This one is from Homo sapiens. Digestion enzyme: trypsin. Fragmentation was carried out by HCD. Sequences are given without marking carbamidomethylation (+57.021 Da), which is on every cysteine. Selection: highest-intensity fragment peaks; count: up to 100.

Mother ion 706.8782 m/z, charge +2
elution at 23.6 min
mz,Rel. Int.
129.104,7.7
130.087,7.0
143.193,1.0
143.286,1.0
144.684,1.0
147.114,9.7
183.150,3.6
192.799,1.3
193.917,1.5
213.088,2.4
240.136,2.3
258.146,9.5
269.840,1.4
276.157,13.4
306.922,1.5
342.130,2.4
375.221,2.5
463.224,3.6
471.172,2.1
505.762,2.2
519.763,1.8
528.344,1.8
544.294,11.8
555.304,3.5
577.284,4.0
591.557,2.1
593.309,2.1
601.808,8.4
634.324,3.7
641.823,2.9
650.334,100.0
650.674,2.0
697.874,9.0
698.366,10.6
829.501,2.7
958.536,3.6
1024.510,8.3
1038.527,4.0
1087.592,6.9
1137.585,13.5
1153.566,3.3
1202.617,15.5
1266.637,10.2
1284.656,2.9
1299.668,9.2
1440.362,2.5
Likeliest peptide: IPDEEVRQAVEK
Conf.: near certain, 99%
Close rivals: none close
Modified residues: none
Monoisotopic mass: 1411.7307 Da
Share of listed intensity explained: 84%
Protein: Endophilin-A3 (SH3GL3, Q99963)
Protein's organism: Homo sapiens
Precursor neutral mass: 1411.742 Da
Order not fixed by the main ion series: V6-A9
Assigned peaks: 129.104 is y1-H2O, 130.087 is y1-NH3, 147.114 is y1, 183.150 is a2, 213.088 is PD internal, 258.146 is y2-H2O, 276.157 is y2, 342.130 is PDE internal, 375.221 is y3, 471.172 is PDEE internal, 519.763 is b9++, 544.294 is y9++, 601.808 is y10++, 641.823 is y11-NH3++, 650.334 is y11++, 697.874 is parent-H2O++, 698.366 is parent-NH3++, 829.501 is y7, 958.536 is y8, 1038.527 is b9, 1087.592 is y9, 1137.585 is b10, 1202.617 is y10, 1266.637 is b11, 1299.668 is y11